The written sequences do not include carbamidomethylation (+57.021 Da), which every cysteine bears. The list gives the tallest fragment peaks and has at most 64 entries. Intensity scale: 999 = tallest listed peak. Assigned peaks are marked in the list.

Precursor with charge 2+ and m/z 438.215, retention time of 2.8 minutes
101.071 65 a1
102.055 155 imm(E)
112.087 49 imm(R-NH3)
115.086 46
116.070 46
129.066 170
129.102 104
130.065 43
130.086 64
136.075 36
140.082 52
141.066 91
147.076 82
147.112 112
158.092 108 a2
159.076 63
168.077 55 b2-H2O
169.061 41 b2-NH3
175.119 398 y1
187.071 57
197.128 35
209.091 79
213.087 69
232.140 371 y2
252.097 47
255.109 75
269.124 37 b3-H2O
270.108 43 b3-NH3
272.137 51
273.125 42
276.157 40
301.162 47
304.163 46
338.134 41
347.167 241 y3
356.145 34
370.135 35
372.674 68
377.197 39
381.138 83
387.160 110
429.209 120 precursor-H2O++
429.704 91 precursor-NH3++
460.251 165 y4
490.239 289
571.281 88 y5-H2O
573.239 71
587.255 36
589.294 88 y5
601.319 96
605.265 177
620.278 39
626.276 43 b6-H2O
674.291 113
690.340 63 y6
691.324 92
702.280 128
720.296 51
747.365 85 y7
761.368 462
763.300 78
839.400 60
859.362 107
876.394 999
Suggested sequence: QGTEIDGR
Assignment confidence: high
Lower-ranked matches: -
Modifications: none
Chemical formula: C34H58N12O15
Theoretical neutral mass: 874.4145 Da
Share of listed intensity explained: 33%
Bonds covered: 7 of 7
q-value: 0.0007
Observed mass: 874.415 Da

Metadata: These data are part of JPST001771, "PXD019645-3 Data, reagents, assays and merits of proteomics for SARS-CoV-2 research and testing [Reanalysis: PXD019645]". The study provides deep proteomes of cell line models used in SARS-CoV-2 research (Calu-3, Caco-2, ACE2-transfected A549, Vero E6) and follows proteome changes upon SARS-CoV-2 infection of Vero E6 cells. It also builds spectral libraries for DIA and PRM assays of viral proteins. Conditions of this sample: material: cells. Enzyme used for proteolysis: trypsin. Analysis was carried out on Orbitrap Fusion Lumos.